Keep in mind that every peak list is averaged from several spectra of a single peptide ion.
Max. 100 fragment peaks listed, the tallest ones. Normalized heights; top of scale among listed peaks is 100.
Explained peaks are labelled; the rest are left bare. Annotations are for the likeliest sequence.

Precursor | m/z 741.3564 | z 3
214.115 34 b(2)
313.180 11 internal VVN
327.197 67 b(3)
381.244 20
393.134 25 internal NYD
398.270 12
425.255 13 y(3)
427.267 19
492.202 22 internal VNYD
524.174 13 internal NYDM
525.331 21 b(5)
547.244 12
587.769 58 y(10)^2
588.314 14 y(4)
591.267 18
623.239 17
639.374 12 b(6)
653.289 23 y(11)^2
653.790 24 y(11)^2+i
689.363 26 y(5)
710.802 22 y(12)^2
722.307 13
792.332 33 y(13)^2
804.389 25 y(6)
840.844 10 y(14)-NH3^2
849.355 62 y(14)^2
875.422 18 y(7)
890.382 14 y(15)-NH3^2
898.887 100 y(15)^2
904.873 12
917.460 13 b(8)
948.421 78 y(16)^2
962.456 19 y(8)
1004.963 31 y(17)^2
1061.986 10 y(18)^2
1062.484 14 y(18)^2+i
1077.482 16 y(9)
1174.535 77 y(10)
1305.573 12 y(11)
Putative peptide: VNIVVNYDMPDSADTYLHR - firm, 99%
Formula: C97H148N26O32S | Calculated mass: 2221.0474 Da | Bonds covered: 16 of 18

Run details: Origin (species): Zea mays. Fragmentation mode: CID.